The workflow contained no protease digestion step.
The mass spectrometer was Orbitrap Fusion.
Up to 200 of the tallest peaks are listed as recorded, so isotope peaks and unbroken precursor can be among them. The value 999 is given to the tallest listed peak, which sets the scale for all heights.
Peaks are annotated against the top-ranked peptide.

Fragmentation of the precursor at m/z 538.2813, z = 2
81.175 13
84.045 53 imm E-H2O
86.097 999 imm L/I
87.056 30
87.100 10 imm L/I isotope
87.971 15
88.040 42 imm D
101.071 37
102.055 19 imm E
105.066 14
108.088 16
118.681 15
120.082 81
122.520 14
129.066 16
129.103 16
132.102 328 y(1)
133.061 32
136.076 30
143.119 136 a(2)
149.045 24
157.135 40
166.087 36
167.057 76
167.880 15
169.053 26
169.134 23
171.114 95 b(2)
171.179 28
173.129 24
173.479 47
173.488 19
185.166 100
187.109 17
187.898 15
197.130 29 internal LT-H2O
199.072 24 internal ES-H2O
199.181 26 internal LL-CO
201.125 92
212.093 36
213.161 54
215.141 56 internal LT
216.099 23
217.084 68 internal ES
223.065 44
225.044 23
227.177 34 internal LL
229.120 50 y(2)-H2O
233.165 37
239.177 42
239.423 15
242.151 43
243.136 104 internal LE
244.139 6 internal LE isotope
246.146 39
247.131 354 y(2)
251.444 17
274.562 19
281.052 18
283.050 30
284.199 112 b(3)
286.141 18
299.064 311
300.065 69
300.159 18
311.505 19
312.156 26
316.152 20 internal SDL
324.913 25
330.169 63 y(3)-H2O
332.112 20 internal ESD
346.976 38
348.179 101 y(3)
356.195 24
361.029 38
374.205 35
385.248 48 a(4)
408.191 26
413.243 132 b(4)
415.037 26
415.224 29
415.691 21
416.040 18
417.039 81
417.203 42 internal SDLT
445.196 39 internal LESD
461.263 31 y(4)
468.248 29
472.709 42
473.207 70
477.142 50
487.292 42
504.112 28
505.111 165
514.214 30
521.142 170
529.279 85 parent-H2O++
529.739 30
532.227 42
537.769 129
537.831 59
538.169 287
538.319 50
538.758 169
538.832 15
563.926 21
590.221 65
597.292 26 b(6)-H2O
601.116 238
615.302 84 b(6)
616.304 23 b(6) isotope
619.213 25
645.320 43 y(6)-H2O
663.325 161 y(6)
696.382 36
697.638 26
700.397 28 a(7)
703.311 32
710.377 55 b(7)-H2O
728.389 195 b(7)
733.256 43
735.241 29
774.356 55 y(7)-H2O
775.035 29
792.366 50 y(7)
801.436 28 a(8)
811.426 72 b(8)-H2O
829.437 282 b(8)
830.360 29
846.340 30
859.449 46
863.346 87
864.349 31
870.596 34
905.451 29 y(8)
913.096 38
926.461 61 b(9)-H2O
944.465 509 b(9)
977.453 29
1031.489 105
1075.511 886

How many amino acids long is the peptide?
10 residues long.

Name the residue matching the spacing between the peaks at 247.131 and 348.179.
Measured gap 101.048 versus residue mass 101.048: a match to threonine (T).

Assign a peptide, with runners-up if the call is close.
GLLESDLTDL
Probability correct: 99%
Competing matches: none close

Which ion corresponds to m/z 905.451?
The peak at m/z 905.451 is assigned to y(8), which represents the last 8 residues (LESDLTDL), charge 1+.